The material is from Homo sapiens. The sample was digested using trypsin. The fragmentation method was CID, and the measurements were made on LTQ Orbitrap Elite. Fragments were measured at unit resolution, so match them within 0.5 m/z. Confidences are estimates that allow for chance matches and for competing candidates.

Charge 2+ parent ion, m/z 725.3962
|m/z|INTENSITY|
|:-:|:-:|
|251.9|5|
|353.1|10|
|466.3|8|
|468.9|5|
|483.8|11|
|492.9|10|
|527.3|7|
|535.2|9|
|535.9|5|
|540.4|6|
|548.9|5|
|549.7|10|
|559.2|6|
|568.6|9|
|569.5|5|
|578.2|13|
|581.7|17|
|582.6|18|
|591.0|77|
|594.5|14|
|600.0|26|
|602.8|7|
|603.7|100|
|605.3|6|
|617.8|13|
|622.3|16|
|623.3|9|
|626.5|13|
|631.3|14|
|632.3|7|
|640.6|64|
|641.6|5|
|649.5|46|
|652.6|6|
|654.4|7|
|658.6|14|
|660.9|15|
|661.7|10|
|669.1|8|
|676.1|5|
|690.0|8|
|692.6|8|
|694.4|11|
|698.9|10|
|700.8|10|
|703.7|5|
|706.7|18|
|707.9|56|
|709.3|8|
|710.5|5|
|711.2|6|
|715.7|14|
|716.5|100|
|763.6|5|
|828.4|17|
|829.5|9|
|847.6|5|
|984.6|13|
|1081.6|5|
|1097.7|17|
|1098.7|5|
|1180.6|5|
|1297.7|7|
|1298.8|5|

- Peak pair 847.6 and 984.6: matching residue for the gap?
  Spacing 137.0 -> histidine (H), residue mass 137.1.

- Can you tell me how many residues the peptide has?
  The peptide has 13 residues.

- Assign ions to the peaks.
    353.1 y3 +TVK[Label:13C(6)]
  466.3 y4 +L
  828.4 y8
  660.9 y12++
  622.3 b5
  847.6 b8 +PGA
  984.6 b9 +H
  492.9 b9++
  1097.7 b10 +L
  600.0 b11++ +T
  1297.7 b12 +V
  649.5 b12++
  605.3 b5-NH3
  1180.6 b11-H2O
  591.0 b11-H2O++
  640.6 b12-H2O++
  594.5 a5 or y11-H2O++
  603.7 y11++ or y5
  716.5 parent-H2O++
  623.3 b5 isotope
  1098.7 b10 isotope
  1298.8 b12 isotope

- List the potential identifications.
  EDSQR[Label:13C(6)]PGAHLTVK[Label:13C(6)], confident